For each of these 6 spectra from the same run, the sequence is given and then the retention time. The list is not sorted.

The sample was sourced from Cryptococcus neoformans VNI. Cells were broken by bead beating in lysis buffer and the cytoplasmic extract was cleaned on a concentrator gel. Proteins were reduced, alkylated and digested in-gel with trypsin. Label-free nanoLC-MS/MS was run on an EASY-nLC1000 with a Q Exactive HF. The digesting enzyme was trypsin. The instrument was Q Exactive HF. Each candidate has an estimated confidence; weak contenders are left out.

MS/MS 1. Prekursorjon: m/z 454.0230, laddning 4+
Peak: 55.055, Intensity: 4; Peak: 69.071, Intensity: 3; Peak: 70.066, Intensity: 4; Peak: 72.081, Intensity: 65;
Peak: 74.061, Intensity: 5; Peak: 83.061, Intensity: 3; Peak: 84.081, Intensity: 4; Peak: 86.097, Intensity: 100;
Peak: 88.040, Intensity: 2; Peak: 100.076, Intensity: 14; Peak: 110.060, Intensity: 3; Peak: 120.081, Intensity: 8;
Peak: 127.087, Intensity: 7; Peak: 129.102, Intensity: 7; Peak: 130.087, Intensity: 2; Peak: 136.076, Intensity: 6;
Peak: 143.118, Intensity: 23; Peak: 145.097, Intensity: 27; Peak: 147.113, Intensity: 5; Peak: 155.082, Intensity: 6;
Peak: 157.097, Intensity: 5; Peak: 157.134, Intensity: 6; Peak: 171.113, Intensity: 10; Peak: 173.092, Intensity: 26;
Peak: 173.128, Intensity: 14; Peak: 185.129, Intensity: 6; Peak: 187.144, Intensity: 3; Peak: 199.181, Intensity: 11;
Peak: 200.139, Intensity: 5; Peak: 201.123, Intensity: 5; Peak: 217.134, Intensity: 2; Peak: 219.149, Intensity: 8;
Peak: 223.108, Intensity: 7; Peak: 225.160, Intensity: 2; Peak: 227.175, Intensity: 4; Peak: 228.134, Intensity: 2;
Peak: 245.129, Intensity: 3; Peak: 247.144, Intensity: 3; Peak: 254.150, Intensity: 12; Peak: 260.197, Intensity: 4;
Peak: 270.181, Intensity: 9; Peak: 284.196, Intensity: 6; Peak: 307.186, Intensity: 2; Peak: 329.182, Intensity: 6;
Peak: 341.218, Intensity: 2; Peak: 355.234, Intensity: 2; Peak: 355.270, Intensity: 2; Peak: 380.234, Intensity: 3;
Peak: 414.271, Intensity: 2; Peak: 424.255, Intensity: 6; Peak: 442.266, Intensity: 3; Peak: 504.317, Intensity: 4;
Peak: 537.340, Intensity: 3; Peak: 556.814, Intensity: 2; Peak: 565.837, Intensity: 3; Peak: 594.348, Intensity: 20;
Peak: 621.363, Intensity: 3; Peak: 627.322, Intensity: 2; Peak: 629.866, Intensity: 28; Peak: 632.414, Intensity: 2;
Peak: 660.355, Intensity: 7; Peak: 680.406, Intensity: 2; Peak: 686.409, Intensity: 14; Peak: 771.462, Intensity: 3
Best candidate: ATVGIIAGGGRIDKPFLK, 0.99
Labelled peaks: 147.113 is y1 | 74.061 is y1 2+ | 260.197 is y2 | 504.317 is y4 | 632.414 is y5 | 565.837 is y10 2+ | 594.348 is y11 2+ | 629.866 is y12 2+ | 686.409 is y13 2+ | 771.462 is y15 2+ | 173.092 is b2 | 329.182 is b4 | 442.266 is b5 | 129.102 is y1-H2O | 130.087 is y1-NH3 | 155.082 is b2-H2O | 254.150 is b3-H2O | 424.255 is b5-H2O | 537.340 is b6-H2O | 145.097 is a2 | 414.271 is a5 | 143.118 is internal GI-CO | 157.097 is internal VG | 157.134 is internal IA-CO | 171.113 is internal GI | 173.128 is internal TV-CO | 185.129 is internal IA | 199.181 is internal II-CO | 201.123 is internal TV | 217.134 is internal PF-CO | 227.175 is internal II | 245.129 is internal PF | 270.181 is internal VGI | 284.196 is internal GII | 355.234 is internal GIIA | 70.066 is imm(P) | 72.081 is imm(V) | 84.081 is imm(K-NH3) | 86.097 is imm(L/I) | 88.040 is imm(D) | 120.081 is imm(F)
Elution time: 70.6 minutes

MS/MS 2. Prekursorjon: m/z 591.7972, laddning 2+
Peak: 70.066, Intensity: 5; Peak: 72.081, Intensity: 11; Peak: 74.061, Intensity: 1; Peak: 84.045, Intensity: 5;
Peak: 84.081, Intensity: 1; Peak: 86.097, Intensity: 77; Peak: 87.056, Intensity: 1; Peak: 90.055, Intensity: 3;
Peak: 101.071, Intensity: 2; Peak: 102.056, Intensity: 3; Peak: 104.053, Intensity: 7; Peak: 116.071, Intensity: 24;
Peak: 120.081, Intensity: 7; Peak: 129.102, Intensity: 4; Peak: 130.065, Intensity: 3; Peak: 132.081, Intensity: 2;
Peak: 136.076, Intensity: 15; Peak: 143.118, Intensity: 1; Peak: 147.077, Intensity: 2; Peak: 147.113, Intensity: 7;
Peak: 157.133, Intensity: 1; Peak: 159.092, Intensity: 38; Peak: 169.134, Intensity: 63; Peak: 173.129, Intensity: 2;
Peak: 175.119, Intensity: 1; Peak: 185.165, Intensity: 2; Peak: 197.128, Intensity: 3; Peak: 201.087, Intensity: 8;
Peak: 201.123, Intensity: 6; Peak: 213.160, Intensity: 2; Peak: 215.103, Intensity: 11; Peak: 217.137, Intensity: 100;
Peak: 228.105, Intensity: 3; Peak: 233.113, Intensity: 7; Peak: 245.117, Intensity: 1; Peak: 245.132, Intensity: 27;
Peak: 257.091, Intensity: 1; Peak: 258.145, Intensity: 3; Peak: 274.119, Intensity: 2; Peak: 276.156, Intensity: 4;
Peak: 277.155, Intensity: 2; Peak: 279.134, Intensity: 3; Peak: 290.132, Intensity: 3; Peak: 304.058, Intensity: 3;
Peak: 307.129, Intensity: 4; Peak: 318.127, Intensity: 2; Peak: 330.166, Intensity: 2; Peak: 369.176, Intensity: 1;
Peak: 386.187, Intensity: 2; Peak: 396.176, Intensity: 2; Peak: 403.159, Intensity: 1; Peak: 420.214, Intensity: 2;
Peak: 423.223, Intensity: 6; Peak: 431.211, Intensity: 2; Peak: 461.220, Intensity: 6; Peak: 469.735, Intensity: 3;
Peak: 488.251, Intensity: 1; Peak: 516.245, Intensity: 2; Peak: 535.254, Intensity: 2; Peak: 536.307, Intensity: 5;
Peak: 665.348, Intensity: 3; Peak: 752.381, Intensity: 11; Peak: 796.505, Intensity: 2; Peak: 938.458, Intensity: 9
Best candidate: LMWSELFEK, 0.99
Labelled peaks: 147.113 is y1 | 276.156 is y2 | 423.223 is y3 | 536.307 is y4 | 665.348 is y5 | 752.381 is y6 | 938.458 is y7 | 469.735 is y7 2+ | 535.254 is y8 2+ | 245.132 is b2 | 431.211 is b3 | 129.102 is y1-H2O | 258.145 is y2-H2O | 461.220 is y7-NH3 2+ | 217.137 is a2 | 274.119 is internal WS | 290.132 is internal MW-CO | 318.127 is internal MW | 330.166 is internal SEL | 403.159 is internal WSE | 516.245 is internal WSEL | 84.045 is imm(E-H2O) | 84.081 is imm(K-NH3) | 86.097 is imm(L/I) | 102.056 is imm(E) | 104.053 is imm(M) | 120.081 is imm(F) | 159.092 is imm(W)
Elution time: 111.3 minutes

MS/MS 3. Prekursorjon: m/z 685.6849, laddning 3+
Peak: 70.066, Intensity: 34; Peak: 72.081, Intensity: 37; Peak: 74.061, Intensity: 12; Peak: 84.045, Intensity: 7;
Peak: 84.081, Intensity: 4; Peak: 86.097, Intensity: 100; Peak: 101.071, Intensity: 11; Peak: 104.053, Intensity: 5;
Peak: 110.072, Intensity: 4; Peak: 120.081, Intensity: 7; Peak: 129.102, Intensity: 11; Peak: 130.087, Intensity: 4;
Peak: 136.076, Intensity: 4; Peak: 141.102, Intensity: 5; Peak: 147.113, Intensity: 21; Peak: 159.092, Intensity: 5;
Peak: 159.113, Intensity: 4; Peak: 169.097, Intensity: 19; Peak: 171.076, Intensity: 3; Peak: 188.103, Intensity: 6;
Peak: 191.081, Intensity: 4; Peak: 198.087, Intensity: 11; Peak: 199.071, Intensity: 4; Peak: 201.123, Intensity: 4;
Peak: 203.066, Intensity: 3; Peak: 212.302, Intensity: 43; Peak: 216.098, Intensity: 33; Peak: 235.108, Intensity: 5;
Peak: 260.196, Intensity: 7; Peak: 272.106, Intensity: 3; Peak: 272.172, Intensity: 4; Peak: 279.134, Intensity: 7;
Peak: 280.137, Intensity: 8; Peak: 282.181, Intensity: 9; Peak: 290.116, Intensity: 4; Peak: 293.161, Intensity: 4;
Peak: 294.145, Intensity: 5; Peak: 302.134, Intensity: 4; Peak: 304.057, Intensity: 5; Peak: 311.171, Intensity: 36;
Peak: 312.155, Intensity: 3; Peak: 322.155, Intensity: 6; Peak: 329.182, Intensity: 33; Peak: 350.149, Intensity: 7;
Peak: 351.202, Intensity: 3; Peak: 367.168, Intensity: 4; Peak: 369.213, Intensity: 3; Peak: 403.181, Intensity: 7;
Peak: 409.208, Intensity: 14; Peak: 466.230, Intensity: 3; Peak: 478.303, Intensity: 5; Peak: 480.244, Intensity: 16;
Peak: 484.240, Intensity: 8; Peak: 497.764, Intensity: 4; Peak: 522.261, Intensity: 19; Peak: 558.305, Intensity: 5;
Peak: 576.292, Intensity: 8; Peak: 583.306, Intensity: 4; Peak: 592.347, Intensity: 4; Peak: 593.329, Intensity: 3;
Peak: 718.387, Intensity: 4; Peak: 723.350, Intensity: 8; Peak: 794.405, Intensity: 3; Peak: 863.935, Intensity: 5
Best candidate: QSLPAISDVTPESHDAFIK, 0.99
Labelled peaks: 147.113 is y1 | 74.061 is y1 2+ | 260.196 is y2 | 478.303 is y4 | 593.329 is y5 | 522.261 is y9 2+ | 723.350 is y13 2+ | 863.935 is y16 2+ | 576.292 is y16 3+ | 216.098 is b2 | 329.182 is b3 | 129.102 is y1-H2O | 130.087 is y1-NH3 | 198.087 is b2-H2O | 199.071 is b2-NH3 | 311.171 is b3-H2O | 312.155 is b3-NH3 | 480.244 is b5-NH3 | 592.347 is b6-H2O | 794.405 is b8-H2O | 101.071 is a1 | 188.103 is a2 | 141.102 is internal PA-CO | 169.097 is internal PA | 201.123 is internal SL | 203.066 is internal SD | 282.181 is internal LPA | 302.134 is internal SDV | 369.213 is internal SLPA | 403.181 is internal SDVT | 484.240 is internal PAISD | 583.306 is internal PAISDV | 70.066 is imm(P) | 72.081 is imm(V) | 84.045 is imm(E-H2O) | 84.081 is imm(K-NH3) | 86.097 is imm(L/I) | 110.072 is imm(H) | 120.081 is imm(F)
Elution time: 83.2 minutes

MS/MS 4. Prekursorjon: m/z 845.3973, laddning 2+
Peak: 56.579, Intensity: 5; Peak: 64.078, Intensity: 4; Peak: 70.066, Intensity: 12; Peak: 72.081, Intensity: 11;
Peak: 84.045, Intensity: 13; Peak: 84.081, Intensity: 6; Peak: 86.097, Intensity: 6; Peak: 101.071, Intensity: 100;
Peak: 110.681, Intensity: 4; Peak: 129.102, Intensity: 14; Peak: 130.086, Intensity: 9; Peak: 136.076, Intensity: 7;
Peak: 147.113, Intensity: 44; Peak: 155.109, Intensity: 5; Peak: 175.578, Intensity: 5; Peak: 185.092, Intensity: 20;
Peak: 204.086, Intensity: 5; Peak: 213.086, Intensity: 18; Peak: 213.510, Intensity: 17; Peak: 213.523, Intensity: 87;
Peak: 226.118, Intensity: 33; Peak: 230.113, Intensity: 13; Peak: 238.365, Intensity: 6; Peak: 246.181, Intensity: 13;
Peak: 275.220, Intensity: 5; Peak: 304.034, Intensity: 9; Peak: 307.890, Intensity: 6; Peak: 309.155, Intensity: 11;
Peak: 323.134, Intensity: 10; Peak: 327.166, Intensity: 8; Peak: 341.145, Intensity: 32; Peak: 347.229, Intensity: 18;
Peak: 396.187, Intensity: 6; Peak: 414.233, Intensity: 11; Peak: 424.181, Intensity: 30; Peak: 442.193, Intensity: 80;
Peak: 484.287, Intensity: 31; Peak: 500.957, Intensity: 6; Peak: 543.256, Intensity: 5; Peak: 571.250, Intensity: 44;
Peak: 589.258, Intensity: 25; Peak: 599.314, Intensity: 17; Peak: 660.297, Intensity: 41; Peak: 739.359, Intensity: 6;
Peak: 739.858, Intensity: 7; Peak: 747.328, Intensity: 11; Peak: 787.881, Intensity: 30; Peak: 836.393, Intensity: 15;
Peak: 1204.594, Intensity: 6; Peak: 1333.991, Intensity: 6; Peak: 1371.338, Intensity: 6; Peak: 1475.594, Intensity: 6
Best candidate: DPQTFASAC[Carbamidomethyl]LDHTVK, 0.99
Labelled peaks: 147.113 is y1 | 246.181 is y2 | 347.229 is y3 | 484.287 is y4 | 599.314 is y5 | 739.359 is y13 2+ | 787.881 is y14 2+ | 213.086 is b2 | 341.145 is b3 | 442.193 is b4 | 589.258 is b5 | 660.297 is b6 | 747.328 is b7 | 129.102 is y1-H2O | 130.086 is y1-NH3 | 323.134 is b3-H2O | 424.181 is b4-H2O | 571.250 is b5-H2O | 185.092 is a2 | 836.393 is p-H2O 2+ | 226.118 is internal PQ | 230.113 is internal QT | 309.155 is internal PQT-H2O | 327.166 is internal PQT | 70.066 is imm(P) | 72.081 is imm(V) | 84.045 is imm(Q-NH3) | 84.081 is imm(K-NH3) | 86.097 is imm(L/I) | 101.071 is imm(Q) | 739.858 is y13 2+ isotope
Elution time: 64.6 minutes

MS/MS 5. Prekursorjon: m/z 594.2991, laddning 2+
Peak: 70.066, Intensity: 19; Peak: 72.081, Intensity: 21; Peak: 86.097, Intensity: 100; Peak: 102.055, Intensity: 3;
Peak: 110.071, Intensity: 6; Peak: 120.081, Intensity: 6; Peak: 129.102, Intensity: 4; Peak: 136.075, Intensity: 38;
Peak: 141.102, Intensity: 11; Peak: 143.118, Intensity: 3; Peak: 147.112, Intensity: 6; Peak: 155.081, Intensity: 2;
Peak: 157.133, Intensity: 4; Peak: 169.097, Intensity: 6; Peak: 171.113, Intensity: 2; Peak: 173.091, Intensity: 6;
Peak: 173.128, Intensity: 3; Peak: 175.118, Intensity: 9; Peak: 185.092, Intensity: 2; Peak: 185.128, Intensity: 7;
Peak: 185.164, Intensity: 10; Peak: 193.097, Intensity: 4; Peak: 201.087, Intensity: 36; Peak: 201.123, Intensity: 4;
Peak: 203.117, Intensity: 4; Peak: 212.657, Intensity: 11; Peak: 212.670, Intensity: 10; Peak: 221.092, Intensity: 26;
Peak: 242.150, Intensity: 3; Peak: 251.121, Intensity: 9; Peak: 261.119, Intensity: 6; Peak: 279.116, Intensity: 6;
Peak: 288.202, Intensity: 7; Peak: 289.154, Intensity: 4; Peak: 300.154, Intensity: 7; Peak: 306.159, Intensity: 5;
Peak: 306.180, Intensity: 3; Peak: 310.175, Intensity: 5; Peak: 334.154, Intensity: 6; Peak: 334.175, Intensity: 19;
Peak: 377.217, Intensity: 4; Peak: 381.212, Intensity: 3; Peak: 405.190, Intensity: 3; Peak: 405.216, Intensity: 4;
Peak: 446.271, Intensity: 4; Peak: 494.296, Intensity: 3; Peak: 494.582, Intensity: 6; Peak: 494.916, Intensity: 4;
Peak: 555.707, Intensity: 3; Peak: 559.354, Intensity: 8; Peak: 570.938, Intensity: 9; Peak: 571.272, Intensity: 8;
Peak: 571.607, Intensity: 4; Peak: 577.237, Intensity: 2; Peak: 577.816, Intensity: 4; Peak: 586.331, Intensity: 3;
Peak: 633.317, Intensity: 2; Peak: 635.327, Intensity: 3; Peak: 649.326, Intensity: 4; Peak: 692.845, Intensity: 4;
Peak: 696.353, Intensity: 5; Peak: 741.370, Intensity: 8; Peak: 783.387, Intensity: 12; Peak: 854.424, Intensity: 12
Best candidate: YGIASSDLAYK, 0.99
Labelled peaks: 147.112 is y1 | 310.175 is y2 | 381.212 is y3 | 494.296 is y4 | 696.353 is y6 | 783.387 is y7 | 854.424 is y8 | 221.092 is b2 | 334.175 is b3 | 405.216 is b4 | 129.102 is y1-H2O | 193.097 is a2 | 306.180 is a3 | 377.217 is a4 | 143.118 is internal GI-CO | 157.133 is internal IA-CO | 171.113 is internal GI | 185.128 is internal IA | 242.150 is internal GIA | 300.154 is internal DLA | 86.097 is imm(L/I) | 136.075 is imm(Y)
Elution time: 61.8 minutes

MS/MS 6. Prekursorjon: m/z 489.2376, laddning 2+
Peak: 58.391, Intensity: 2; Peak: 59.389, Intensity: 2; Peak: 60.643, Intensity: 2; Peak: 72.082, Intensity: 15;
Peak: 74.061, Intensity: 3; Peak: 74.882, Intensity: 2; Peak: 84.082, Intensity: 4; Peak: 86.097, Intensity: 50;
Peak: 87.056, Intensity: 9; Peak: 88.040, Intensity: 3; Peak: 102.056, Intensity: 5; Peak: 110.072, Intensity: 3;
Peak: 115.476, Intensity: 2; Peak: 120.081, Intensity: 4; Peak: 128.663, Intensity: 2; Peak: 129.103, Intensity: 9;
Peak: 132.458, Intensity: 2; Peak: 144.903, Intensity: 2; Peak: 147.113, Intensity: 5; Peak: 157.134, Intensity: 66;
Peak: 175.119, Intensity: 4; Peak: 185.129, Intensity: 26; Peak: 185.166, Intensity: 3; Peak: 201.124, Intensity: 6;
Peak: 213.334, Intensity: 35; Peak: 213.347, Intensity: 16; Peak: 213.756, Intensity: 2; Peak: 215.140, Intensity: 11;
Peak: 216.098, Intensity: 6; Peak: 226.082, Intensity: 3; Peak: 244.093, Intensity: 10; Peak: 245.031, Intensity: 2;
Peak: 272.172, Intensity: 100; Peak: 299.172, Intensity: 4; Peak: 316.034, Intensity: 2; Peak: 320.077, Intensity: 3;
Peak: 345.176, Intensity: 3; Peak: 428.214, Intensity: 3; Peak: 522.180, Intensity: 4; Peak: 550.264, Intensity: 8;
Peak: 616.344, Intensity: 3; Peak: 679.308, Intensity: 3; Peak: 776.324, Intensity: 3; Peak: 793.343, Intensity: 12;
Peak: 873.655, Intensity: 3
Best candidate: ALNEYDPR, 0.99
Labelled peaks: 175.119 is y1 | 272.172 is y2 | 550.264 is y4 | 679.308 is y5 | 793.343 is y6 | 185.129 is b2 | 299.172 is b3 | 428.214 is b4 | 776.324 is y6-NH3 | 157.134 is a2 | 216.098 is internal NE-CO | 226.082 is internal NE-H2O | 244.093 is internal NE | 522.180 is internal NEYD | 86.097 is imm(L/I) | 87.056 is imm(N) | 88.040 is imm(D) | 102.056 is imm(E)
Elution time: 36.6 minutes